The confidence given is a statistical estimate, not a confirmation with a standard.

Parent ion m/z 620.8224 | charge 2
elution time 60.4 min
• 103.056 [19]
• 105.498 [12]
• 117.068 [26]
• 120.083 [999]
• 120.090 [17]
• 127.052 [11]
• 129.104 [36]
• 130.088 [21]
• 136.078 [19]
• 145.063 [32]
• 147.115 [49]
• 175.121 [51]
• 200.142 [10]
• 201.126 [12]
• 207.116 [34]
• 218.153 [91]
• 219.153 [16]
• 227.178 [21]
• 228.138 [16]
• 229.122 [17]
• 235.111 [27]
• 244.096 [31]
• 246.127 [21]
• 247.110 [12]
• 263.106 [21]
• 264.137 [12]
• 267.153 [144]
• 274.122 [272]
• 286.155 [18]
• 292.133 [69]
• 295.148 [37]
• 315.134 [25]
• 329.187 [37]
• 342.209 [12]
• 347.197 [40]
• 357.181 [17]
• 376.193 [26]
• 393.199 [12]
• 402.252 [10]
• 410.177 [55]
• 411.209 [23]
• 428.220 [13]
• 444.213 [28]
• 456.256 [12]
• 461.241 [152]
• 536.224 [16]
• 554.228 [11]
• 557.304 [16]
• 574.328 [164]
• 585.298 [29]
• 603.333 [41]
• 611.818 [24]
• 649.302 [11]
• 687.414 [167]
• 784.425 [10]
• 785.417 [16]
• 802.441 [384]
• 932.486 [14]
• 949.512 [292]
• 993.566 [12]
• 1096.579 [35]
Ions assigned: 147.115 is y1, 218.153 is y2, 347.197 is y3, 461.241 is y4, 574.328 is y5, 687.414 is y6, 802.441 is y7, 949.512 is y8, 1096.579 is y9, 145.063 is b2, 292.133 is b3, 554.228 is b5, 129.104 is y1-H2O, 130.088 is y1-NH3, 200.142 is y2-H2O, 201.126 is y2-NH3, 329.187 is y3-H2O, 444.213 is y4-NH3, 557.304 is y5-NH3, 784.425 is y7-H2O, 785.417 is y7-NH3, 932.486 is y8-NH3, 127.052 is b2-H2O, 274.122 is b3-H2O, 536.224 is b5-H2O, 649.302 is b6-H2O, 117.068 is a2, 264.137 is a3, 611.818 is parent-H2O++, 207.116 is internal-SF-CO, 227.178 is internal-LL, 228.138 is internal-LN, 229.122 is internal-DL, 235.111 is internal-SF, 244.096 is internal-NE, 263.106 is internal-FD, 267.153 is internal-FF-CO, 295.148 is internal-FF, 315.134 is internal-NEA, 342.209 is internal-DLL, 357.181 is internal-LNE, 376.193 is internal-FDL, 410.177 is internal-FFD, 428.220 is internal-LNEA, 120.083 is imm F
Candidate sequences: {"GSFFDLLNEAK": "99%"}
Chemical formula: C57H85N13O18; Theoretical neutral mass: 1239.6136 Da; Mass error: +13.4 ppm; Matched intensity: 92%; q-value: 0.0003; Stretches of unproven order: G1-S2

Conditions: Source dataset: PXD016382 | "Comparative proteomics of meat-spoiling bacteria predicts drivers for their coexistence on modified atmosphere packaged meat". Recorded for this sample: material: bacterial cells; medium: meat simulation medium; time: exponential growth phase. Digestion: trypsin. The instrument was Q Exactive HF-X, and the fragmentation method was HCD.